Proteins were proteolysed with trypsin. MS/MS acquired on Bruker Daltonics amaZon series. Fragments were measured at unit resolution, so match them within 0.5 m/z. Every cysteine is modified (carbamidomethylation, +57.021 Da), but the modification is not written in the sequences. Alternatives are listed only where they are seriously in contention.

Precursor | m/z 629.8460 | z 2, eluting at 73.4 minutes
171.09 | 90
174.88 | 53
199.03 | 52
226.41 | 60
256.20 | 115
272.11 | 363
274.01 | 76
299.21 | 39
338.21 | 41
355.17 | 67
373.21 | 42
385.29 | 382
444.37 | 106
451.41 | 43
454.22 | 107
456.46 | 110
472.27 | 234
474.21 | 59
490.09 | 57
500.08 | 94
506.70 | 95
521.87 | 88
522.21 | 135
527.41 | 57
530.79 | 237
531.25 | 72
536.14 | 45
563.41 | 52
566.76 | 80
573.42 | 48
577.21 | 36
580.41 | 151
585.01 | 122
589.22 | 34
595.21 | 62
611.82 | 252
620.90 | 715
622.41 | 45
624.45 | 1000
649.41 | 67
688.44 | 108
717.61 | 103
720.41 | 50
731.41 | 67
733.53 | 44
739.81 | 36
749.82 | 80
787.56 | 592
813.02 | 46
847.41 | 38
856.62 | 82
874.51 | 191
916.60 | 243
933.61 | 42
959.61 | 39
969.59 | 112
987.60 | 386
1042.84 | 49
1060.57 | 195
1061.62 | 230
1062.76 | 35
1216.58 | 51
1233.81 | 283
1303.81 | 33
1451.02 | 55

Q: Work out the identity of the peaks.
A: 624.45 y6; 620.90 prec-H2O 2+; 787.56 y7; 987.60 b10; 385.29 y3; 272.11 y2; 916.60 y8; 530.79 y10 2+; 472.27 b5; 1060.57 y10; 874.51 b9; 580.41 y11 2+; 256.20 b3; 969.59 b10-H2O; 456.46 y4; 454.22 b5-H2O; 444.37 a5; 171.09 a2; 521.87 y10-H2O 2+; 856.62 b9-H2O; 527.41 y5; 959.61 a10

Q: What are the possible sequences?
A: VVGSEYPAALPR
Reliability: secure

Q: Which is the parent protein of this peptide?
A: Ion-translocating oxidoreductase complex, subunit C (rnfC2, A0A975GSK6), residues 216 to 227.

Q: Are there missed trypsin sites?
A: No site was missed.

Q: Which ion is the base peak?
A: m/z 624.45 represents y6, namely the last 6 residues (PAALPR), charge 1+.

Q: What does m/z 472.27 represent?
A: At m/z 472.27: b5, corresponding to the first 5 residues (VVGSE), charge 1+.